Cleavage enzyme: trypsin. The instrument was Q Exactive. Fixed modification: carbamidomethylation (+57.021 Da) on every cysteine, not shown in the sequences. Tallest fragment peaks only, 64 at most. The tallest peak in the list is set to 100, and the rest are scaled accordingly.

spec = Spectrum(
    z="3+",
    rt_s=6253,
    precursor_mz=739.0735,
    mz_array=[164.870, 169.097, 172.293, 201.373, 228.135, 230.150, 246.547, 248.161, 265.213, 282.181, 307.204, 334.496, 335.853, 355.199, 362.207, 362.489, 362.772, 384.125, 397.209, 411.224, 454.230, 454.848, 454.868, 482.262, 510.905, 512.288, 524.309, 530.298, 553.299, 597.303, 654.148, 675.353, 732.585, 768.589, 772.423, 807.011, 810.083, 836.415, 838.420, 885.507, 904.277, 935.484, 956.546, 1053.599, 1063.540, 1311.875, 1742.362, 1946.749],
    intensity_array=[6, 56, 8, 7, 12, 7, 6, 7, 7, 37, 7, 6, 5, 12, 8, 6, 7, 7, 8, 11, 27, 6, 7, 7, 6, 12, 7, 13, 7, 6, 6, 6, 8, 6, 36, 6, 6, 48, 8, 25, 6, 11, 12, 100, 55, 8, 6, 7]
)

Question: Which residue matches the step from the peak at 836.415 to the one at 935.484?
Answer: The spacing of 99.069 matches valine (V), whose residue mass is 99.068.

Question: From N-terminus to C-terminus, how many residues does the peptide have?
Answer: 22 residues long.

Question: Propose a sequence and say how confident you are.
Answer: GPGLEPEGVVAGVPALFTIYTK (0.99)

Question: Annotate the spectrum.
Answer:
internal PA	169.097
internal VAG	228.135
y2-H2O	230.150
y2	248.161
internal PAL	282.181
internal LFT	362.207
internal PGLE	397.209
y3	411.224
b5	454.230
internal PEGVV	482.262
y4	524.309
internal PALFT	530.298
internal PEGVVA	553.299
y6	772.423
b9	836.415
y7	885.507
b10	935.484
y8	956.546
y9	1053.599
b12	1063.540

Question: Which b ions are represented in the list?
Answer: b5, b9, b10 and b12.

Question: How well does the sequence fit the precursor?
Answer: The theoretical m/z is 739.0718, which gives an error of +2.3 ppm.

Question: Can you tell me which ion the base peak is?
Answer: The signal at m/z 1053.599 corresponds to y9, namely the last 9 residues (PALFTIYTK), charge 1+.